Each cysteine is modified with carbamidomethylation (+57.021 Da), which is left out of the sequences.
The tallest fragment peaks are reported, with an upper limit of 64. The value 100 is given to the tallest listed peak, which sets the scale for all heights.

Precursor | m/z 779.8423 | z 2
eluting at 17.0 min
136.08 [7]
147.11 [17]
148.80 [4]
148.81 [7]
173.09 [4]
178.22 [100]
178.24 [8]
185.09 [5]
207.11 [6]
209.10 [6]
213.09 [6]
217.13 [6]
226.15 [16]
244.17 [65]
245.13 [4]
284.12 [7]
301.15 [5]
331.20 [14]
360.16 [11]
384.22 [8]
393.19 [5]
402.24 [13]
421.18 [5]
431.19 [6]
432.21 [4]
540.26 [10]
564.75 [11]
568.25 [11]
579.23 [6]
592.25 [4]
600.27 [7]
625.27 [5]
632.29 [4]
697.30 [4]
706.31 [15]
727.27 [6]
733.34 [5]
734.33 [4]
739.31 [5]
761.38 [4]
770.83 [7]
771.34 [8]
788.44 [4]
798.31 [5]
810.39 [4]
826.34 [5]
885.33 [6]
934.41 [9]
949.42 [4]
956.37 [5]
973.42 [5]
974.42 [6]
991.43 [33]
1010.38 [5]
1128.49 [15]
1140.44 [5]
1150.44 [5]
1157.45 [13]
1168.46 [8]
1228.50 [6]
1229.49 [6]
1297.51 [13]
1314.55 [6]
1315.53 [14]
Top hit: FPDAHGNSTDDASPK [0.99]
Modifications: none | Elemental formula: C65H95N19O26 | Precursor error: +0.3 ppm | Backbone bonds with an ion: 13 of 14 | Precursor neutral mass: 1557.670 Da
Marked peaks: y2 (244.17) | y10 (991.43) | y1 (147.11) | y2-H2O (226.15) | y11 (1128.49) | y14++ (706.31) | y3 (331.20) | b11 (1157.45) | b13-H2O (1297.51) | y4 (402.24) | b3 (360.16) | y11++ (564.75) | b5 (568.25) | a5 (540.26) | y9 (934.41) | precursor-NH3++ (771.34) | y4-H2O (384.22) | precursor-H2O++ (770.83) | internal PDA (284.12) | y12++ (600.27) | internal PD (213.09) | y13 (1314.55) | a2 (217.13) | y10-NH3 (974.42) | b11++ (579.23) | b4 (431.19) | b12 (1228.50) | internal AH (209.10) | b7 (739.31) | internal SP (185.09) | b6 (625.27) | b8 (826.34) | y10-H2O (973.42) | y7 (733.34) | internal PDAH (421.18) | internal PDAHGN (592.25) | y14-H2O++ (697.30) | y6 (632.29) | b2 (245.13)

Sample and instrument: Derived from Arabidopsis thaliana. Recorded for this sample: strain: Col-0; method: IP-MS, 140 min gradient, Orbitrap. Protease used: trypsin. How were the ions fragmented? By HCD.